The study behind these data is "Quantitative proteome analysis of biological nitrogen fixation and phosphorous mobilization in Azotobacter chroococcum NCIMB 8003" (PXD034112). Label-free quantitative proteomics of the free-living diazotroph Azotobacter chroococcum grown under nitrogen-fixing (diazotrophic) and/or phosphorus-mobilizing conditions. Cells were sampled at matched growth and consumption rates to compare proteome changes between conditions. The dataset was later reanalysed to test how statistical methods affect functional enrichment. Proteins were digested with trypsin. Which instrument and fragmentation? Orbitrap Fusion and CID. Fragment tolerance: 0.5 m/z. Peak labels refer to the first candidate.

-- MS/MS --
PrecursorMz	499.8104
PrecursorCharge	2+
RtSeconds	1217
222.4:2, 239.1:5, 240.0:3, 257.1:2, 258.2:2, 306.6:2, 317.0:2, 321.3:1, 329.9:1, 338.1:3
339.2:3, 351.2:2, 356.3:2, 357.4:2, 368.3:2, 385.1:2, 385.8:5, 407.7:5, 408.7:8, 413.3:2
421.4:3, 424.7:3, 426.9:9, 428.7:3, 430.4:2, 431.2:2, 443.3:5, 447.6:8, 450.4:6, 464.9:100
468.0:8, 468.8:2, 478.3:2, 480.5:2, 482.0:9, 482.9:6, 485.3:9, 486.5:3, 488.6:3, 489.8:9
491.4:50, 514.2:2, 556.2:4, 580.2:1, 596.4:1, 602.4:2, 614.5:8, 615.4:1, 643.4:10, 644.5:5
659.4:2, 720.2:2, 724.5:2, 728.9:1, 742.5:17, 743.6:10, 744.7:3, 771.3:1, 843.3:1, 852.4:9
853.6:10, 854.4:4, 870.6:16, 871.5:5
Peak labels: 485.3 y(4), 643.4 y(6) +SA, 742.5 y(7) +V, 870.6 y(8) +Q, 443.3 b(4), 514.2 b(5) +A, 852.4 b(8) +PLQ, 853.6 y(8)-17, 239.1 b(2)-18, 338.1 b(3)-18, 339.2 b(3)-17, 426.9 b(8)^2 or y(8)-18^2, 486.5 y(4) 13C, 644.5 y(6) 13C, 743.6 y(7) 13C, 854.4 y(8)-17 13C, 871.5 y(8) 13C
Call: KQVSAPLQK (confidence 0.99)
Intensity explained: 30%
Backbone bonds with an ion: 6 of 8
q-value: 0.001
Order not shown by the fragments: P6-Q8